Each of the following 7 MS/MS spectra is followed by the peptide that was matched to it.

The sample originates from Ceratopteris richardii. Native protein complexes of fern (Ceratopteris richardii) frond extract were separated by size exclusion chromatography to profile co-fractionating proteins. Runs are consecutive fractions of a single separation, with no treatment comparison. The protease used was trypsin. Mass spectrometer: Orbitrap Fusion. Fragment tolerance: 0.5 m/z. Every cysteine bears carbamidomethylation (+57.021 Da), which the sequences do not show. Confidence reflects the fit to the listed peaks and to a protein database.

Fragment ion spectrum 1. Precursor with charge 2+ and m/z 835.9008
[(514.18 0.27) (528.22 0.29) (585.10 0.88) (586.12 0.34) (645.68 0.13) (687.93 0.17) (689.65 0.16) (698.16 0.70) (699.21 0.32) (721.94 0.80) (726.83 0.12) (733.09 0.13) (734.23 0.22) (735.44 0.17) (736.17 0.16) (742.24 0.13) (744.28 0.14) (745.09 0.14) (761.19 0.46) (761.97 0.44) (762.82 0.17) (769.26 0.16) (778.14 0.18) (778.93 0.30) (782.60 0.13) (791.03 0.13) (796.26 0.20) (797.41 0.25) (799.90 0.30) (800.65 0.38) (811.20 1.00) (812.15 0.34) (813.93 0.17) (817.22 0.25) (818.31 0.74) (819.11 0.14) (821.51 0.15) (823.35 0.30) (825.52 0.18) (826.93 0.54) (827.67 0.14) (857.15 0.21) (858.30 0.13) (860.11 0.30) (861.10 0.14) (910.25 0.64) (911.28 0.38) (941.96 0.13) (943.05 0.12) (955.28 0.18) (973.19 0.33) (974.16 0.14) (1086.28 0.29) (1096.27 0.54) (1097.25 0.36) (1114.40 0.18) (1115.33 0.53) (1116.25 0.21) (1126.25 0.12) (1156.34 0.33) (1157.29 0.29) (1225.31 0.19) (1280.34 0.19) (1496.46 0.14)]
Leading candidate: DIGCEWVILGHSER, almost certain, 99%
Mass error: -0.7 ppm
From protein: Triosephosphate isomerase, chloroplastic (KP509_11G059200, A0A8T2TTB3)
Organism: Ceratopteris richardii
Neutral mass: 1669.787 Da
Ions assigned: 585.10 = y5; 586.12 = y5 iso1; 698.16 = y6; 699.21 = y6 iso1; 721.94 = y12++; 733.09 = a6; 761.19 = b6; 778.14 = y13++; 811.20 = y7; 812.15 = y7 iso1; 826.93 = parent-H2O++; 860.11 = b7; 861.10 = b7 iso1; 910.25 = y8; 911.28 = y8 iso1; 955.28 = b8-H2O; 973.19 = b8; 974.16 = b8 iso1; 1086.28 = b9; 1096.27 = y9; 1097.25 = y9 iso1; 1225.31 = y10; 1280.34 = b11; 1496.46 = b13

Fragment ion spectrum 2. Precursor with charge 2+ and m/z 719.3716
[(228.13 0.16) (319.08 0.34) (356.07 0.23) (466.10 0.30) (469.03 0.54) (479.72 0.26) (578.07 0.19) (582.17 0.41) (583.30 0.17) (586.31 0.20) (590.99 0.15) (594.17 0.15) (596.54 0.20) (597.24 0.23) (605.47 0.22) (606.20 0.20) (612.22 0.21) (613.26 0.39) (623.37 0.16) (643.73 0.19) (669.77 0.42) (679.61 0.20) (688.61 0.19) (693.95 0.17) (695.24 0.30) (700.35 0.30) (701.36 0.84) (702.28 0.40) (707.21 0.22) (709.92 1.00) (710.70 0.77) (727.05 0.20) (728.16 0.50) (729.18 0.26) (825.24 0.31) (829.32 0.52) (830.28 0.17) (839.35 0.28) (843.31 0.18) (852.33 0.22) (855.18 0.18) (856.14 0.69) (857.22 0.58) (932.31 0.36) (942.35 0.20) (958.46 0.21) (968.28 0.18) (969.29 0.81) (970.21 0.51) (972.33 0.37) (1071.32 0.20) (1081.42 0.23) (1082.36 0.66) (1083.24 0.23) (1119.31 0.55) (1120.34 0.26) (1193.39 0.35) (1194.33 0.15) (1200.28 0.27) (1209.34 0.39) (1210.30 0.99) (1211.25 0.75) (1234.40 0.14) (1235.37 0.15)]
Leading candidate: VEQLLQDFFNGK, highly likely, 90%
Mass error: -0.9 ppm
From protein: Heat shock protein 70 (KP509_05G099800, A0A8T2V198)
Organism: Ceratopteris richardii
Neutral mass: 1436.729 Da
Ions assigned: 594.17 = y5-H2O; 605.47 = y10++; 612.22 = y5; 669.77 = y11++; 855.18 = y7; 968.28 = y8; 1081.42 = y9; 1209.34 = y10

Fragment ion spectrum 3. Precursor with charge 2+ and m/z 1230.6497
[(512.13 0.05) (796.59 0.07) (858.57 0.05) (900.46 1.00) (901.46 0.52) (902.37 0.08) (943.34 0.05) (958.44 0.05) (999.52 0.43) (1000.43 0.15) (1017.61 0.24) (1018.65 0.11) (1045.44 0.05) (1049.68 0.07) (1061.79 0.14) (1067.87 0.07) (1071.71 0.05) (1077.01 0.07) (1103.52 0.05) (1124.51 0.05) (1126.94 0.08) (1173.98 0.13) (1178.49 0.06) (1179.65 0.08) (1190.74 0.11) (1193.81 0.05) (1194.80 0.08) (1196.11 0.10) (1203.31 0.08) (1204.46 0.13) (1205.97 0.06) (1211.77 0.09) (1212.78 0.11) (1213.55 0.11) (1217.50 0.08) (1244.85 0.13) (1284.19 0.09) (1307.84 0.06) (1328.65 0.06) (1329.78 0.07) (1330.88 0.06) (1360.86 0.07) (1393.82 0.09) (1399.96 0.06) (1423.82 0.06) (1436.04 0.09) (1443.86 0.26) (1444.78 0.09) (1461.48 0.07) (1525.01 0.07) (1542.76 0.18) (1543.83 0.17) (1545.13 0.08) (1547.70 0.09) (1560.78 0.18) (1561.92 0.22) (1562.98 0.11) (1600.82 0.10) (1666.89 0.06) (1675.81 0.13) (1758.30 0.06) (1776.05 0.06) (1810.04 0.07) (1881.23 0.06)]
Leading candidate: LGSEVTVVEFADTIVPSLDAEIR, highly likely, 90%
Mass error: +2.2 ppm
Neutral mass: 2459.285 Da
Ions assigned: 900.46 = y8; 901.46 = y8 iso1; 999.52 = y9; 1000.43 = y9 iso1; 1173.98 = y22++; 1328.65 = y12; 1443.86 = b14-H2O; 1444.78 = b14-H2O iso1; 1542.76 = b15-H2O; 1543.83 = b15-H2O iso1; 1560.78 = b15; 1675.81 = y15

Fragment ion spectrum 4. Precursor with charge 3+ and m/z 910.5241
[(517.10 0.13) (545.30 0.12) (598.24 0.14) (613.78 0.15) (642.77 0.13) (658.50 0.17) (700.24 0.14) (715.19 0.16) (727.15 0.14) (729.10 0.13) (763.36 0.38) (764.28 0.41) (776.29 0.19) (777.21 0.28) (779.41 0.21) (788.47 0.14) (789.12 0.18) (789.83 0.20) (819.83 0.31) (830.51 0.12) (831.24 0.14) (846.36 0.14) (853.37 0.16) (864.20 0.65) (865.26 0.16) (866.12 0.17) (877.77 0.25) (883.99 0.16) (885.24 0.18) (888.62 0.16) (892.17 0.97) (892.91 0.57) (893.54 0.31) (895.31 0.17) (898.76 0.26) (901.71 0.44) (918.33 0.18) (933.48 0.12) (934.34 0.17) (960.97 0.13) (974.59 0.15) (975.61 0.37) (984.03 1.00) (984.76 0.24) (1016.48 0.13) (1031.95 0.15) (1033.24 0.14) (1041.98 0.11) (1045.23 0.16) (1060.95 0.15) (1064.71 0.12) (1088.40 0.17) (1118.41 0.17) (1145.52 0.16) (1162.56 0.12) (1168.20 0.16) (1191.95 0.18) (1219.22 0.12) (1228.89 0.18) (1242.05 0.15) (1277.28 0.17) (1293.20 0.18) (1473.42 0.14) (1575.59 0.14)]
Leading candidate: VPVIGGHAGITILPILSQVTPPSSFTK, highly likely, 90%
Mass error: -0.8 ppm
From protein: Malate dehydrogenase (KP509_28G009700, A0A8T2RC08)
Organism: Ceratopteris richardii
Neutral mass: 2728.550 Da
Ions assigned: 763.36 = y7; 788.47 = b9; 819.83 = b17++; 864.20 = y8 or y16++; 877.77 = y26+++; 883.99 = b18++; 901.71 = b10; 933.48 = b19++; 984.03 = b20++; 1168.20 = b24++; 1228.89 = b13; 1242.05 = b25++

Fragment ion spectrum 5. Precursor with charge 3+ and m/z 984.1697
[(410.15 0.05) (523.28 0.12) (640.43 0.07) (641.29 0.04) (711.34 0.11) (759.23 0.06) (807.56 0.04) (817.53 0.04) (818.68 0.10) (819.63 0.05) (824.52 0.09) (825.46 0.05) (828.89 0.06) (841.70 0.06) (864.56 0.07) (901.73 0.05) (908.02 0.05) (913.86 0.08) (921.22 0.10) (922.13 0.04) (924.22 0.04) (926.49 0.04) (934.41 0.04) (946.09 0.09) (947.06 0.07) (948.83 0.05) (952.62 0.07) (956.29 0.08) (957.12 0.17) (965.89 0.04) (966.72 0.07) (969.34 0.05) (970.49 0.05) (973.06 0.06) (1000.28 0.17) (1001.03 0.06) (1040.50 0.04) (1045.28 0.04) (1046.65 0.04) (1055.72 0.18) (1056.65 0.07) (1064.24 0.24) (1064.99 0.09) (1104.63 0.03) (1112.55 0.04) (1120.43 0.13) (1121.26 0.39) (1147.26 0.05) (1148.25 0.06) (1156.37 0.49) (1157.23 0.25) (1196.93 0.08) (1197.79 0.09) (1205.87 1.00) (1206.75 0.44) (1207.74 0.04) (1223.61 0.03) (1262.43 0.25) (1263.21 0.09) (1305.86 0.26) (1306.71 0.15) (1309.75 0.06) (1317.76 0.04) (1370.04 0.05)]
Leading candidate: DPQSIVALQSALNFNGGGHINHSIFWK, almost certain, 99%
Mass error: -0.4 ppm
From protein: Superoxide dismutase (KP509_21G003000, A0A8T2S8Y7)
Organism: Ceratopteris richardii
Neutral mass: 2949.487 Da
Ions assigned: 410.15 = b4-H2O; 523.28 = b5-H2O or y8++; 640.43 = b6; 641.29 = b6 iso1; 711.34 = b7; 817.53 = y6; 824.52 = b8; 825.46 = b8 iso1; 864.56 = y15++; 913.86 = y25+++; 921.22 = y16++; 934.41 = b9-H2O; 946.09 = y26+++; 952.62 = b9; 956.29 = y17++; 1000.28 = y18++; 1064.24 = y19++; 1120.43 = y20++; 1156.37 = y21++; 1205.87 = y22++; 1223.61 = b12; 1262.43 = y23++; 1305.86 = y24++

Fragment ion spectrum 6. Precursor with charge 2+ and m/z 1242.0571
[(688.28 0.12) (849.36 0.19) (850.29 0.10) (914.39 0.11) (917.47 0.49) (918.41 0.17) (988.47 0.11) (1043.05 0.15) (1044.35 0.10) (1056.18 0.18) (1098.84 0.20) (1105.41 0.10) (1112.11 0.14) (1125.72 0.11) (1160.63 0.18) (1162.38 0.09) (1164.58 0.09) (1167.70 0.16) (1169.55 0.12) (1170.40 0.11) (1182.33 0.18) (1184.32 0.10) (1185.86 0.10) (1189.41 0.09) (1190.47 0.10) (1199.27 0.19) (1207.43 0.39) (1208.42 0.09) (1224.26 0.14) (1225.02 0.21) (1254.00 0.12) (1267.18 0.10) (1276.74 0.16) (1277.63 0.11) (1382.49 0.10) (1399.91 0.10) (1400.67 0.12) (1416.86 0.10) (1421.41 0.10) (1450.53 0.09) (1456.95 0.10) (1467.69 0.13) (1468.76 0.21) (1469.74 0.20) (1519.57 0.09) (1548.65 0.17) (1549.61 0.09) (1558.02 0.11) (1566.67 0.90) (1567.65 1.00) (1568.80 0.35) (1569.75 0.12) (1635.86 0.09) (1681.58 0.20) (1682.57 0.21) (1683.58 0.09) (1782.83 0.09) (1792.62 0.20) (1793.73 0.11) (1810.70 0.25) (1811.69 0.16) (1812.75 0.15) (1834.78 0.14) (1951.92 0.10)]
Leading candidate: YPIVSIEDPFDQDDWEHYSK, almost certain, 99%
Mass error: +1.3 ppm
From protein: phosphopyruvate hydratase (KP509_31G055000, A0A8T2QYW8)
Organism: Ceratopteris richardii
Neutral mass: 2482.100 Da
Ions assigned: 849.36 = y6; 850.29 = y6 iso1; 917.47 = b8; 918.41 = b8 iso1; 1112.11 = y18++; 1190.47 = y9-NH3; 1207.43 = y9; 1208.42 = y9 iso1; 1276.74 = b11; 1277.63 = b11 iso1; 1519.57 = b13; 1548.65 = y12-H2O; 1566.67 = y12; 1567.65 = y12 iso1; 1681.58 = y13; 1682.57 = y13 iso1; 1810.70 = y14; 1811.69 = y14 iso1

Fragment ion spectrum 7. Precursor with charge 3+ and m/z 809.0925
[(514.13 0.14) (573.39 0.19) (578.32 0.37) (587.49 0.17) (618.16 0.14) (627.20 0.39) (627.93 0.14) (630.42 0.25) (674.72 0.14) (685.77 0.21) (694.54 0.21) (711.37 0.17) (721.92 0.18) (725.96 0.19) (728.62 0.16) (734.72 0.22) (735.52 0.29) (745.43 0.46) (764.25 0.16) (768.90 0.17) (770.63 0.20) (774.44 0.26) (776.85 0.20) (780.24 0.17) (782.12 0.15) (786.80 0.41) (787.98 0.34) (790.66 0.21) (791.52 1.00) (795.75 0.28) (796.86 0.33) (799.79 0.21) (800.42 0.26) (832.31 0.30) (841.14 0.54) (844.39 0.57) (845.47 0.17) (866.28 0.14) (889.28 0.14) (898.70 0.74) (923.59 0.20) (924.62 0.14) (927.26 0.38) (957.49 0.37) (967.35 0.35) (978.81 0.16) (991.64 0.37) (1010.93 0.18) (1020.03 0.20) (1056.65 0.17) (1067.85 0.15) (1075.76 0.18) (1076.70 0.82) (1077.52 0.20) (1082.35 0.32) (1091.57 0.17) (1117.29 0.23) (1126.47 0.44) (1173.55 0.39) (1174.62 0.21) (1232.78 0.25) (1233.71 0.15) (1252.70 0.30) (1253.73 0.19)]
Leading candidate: RM(ox)PTFFETFPVVLVDGEGIVR, almost certain, 99%
Mass error: +1.9 ppm
Neutral mass: 2424.256 Da
Ions assigned: 573.39 = y5; 578.32 = y11++; 587.49 = b9++; 627.20 = y12++; 630.42 = y6; 725.96 = b12-H2O++; 745.43 = y7; 791.52 = b13++; 841.14 = b14++; 844.39 = y8; 845.47 = y8 iso1; 898.70 = b15++; 927.26 = b16++; 957.49 = y9; 991.64 = b17++; 1020.03 = b18++; 1056.65 = y10; 1076.70 = b19++; 1173.55 = b9; 1174.62 = b9 iso1; 1252.70 = y12; 1253.73 = y12 iso1